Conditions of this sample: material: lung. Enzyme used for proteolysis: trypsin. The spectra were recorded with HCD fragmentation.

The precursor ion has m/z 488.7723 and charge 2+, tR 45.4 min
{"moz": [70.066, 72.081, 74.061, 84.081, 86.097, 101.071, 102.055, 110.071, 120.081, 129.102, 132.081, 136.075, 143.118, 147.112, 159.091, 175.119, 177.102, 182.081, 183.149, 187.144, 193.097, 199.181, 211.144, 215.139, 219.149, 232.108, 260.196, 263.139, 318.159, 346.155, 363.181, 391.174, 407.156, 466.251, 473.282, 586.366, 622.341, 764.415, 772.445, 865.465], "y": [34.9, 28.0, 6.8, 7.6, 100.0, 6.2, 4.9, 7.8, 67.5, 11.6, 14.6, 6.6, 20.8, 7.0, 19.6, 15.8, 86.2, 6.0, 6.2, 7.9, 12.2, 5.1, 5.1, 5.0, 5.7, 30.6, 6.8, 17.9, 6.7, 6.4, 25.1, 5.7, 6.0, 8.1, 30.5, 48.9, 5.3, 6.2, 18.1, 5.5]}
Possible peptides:
* [Carbamidomethyl]-FWIGLQR	0.85
Modifications: carbamidomethylation on the N-terminus
Chemical formula: C47H69N13O10
Calculated monoisotopic mass: 975.5290 Da
Mass error: +1.0 ppm
Explained intensity: 58%
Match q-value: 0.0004
Residues the ladder does not order: G4-Q6
Annotated peaks: 86.097 L/I immonium, 101.071 Q immonium, 120.081 F immonium, 159.091 W immonium, 175.119 y1, 177.102 a1, 363.181 a2, 391.174 b2, 473.282 y4, 586.366 y5, 772.445 y6